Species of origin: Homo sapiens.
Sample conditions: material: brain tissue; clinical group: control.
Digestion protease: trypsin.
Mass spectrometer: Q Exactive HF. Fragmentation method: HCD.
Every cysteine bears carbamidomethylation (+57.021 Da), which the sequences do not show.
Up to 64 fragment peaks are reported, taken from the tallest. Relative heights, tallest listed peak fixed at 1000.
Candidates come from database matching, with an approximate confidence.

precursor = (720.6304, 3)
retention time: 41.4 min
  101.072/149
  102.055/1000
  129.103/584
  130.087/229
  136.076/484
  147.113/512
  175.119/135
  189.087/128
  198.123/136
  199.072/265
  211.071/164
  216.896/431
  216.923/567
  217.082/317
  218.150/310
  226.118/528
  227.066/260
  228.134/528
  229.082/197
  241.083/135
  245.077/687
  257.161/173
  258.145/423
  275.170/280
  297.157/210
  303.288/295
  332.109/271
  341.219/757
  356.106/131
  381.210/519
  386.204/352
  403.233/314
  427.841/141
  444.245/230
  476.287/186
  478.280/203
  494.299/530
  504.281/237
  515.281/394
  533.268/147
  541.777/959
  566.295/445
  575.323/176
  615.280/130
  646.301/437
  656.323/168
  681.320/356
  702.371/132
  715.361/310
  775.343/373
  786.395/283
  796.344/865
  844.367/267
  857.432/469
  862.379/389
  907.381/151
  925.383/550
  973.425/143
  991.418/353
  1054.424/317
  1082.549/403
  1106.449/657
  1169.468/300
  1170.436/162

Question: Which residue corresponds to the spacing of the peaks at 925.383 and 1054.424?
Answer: The gap amounts to 129.041; the matching residue is glutamate (E) at residue mass 129.043.

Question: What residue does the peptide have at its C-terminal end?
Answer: Lysine (K).

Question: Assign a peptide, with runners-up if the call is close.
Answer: KSLDSDESEDEEDDYQQK
Posterior probability: 99%

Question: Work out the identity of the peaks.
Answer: Q immonium 101.072; E immonium 102.055; y1-H2O 129.103; y1-NH3 130.087; Y immonium 136.076; y1 147.113; b2-H2O 198.123; y2-H2O 257.161; y2-NH3 258.145; y2 275.170; SDE internal 332.109; y3-NH3 386.204; y3 403.233; b4 444.245; y4 566.295; b6 646.301; y5 681.320; b7 775.343; y6 796.344; b8-H2O 844.367; b8 862.379; y7-H2O 907.381; y7 925.383; b9-H2O 973.425; b9 991.418; y8 1054.424; b10 1106.449; y9 1169.468

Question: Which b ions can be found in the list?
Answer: b4, b6, b7, b8, b9 and b10.

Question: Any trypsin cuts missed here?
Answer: Count: 1. Location: after K1.